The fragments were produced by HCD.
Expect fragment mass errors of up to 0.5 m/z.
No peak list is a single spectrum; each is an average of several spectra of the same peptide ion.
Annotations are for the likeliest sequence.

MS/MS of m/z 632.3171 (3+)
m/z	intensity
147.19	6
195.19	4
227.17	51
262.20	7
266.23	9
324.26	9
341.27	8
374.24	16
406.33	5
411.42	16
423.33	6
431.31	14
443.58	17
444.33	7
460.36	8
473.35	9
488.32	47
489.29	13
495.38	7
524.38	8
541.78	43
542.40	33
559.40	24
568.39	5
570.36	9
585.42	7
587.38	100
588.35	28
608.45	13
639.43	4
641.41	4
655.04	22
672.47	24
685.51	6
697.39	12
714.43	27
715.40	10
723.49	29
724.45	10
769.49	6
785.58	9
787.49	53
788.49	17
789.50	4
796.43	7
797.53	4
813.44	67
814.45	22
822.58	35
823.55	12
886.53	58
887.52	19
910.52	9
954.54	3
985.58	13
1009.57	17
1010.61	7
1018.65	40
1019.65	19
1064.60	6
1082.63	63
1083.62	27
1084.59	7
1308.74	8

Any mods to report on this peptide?
Yes, list oxidation on M14.

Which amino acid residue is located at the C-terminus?
Lysine (K)

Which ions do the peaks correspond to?
- y1 +K, 147.19
- y3 +M[Oxidation]H, 431.31
- y5 +IQ, 672.47
- y6 +D, 787.49
- y7 +V, 886.53
- y8 +V, 985.58
- y9 +P, 1082.63
- y9 2+, 541.78
- y11 +PE, 1308.74
- y11 2+, 655.04
- y13 2+ +FN, 785.58
- y13 3+, 524.38
- b4, 473.35
- b5 +N, 587.38
- b7 +PE, 813.44
- b8 +P, 910.52
- b9 +V, 1009.57
- y2-H2O, 266.23
- y6-H2O, 769.49
- y9-H2O, 1064.60
- b5-NH3, 570.36
- b7-NH3, 796.43
- y4 or a5, 559.40
- b5 isotope, 588.35
- y6 isotope, 788.49
- b7 isotope, 814.45
- y7 isotope, 887.52
- b9 isotope, 1010.61
- y9 isotope, 1083.62

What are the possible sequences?
VPEFNPEPVVDIQM[Oxidation]HK (99%)

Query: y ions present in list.
y1, y3, y5, y6, y7, y8, y9, y11 and y13.

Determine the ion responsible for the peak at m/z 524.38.
m/z: 524.38 | Ion: y13 3+ | Description: the last 13 residues (FNPEPVVDIQMHK), charge 3+

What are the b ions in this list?
b4, b5, b7, b8 and b9.

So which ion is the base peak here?
You are looking at b5 at m/z 587.38, which corresponds to the first 5 residues (VPEFN), charge 1+.